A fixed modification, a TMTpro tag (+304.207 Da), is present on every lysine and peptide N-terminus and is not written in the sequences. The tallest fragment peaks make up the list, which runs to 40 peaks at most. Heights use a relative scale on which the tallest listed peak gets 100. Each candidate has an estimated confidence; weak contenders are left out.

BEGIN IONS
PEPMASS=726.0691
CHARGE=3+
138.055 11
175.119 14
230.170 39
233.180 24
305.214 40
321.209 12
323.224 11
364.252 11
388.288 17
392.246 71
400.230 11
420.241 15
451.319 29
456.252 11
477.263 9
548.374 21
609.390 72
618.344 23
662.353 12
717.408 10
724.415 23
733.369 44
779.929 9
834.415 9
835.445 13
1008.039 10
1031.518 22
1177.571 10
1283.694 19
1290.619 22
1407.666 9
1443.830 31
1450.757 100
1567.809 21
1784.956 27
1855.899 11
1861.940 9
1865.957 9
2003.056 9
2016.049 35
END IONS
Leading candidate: SPEN(+0.98)TEGKDGTK - 0.99
Modifications: deamidation on N4 | Calculated monoisotopic mass: 2175.1841 Da | Precursor error: +0.6 ppm | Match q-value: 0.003 | Order not shown by the fragments: P2-E3, E6-K8, G10-T11
Annotated peaks: whole tag 305.214 | a1 364.252 | b1 392.246 | y1 451.319 | y3 609.390 | b3 618.344 | y4 724.415 | b4 733.369 | y9++ 779.929 | b5 834.415 | y10-H2O++ 835.445 | y8 1443.830 | b9 1567.809 | y11 1784.956

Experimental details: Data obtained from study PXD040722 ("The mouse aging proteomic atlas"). The biological source of the sample is Mus musculus. Sample conditions: strain: C57BL/6J; genotype: wild type; mixed in run: ages 6, 15, 24 and 30 months. Digested with trypsin. Acquired on Orbitrap Fusion Lumos.